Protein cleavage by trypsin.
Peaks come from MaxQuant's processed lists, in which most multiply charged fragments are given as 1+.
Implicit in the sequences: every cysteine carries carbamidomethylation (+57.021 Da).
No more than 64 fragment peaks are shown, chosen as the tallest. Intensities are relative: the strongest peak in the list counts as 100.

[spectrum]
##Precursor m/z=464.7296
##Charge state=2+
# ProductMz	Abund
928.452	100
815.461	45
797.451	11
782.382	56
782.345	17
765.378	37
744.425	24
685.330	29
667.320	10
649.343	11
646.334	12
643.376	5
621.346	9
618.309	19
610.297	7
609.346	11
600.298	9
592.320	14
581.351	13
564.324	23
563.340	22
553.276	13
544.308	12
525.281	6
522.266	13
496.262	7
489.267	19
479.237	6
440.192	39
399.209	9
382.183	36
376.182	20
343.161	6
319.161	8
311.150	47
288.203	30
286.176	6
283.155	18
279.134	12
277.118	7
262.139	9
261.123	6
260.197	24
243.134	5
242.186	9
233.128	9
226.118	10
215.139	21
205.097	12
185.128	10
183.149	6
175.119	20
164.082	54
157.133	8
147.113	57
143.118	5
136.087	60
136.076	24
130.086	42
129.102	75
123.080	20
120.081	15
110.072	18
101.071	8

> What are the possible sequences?
1. [Delta:H(2)C(2)]-HFEIGGDK: 85%

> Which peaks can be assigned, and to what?
110.072 immonium H, 120.081 immonium F, 129.102 y1-H2O, 130.086 y1-NH3, 136.087 a1, 147.113 y1, 164.082 b1, 262.139 y2, 283.155 a2, 311.150 b2, 319.161 y3, 343.161 internal IGGD, 376.182 y4, 440.192 b3, 489.267 y5, 525.281 a4, 553.276 b4, 600.298 y6-H2O, 610.297 b5, 618.309 y6, 667.320 b6, 765.378 y7, 782.345 b7, 928.452 prec

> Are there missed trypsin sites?
No.

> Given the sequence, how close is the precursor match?
Theory gives m/z 464.7298; the error is then -0.4 ppm.

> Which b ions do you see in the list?
b1, b2, b3, b4, b5, b6 and b7.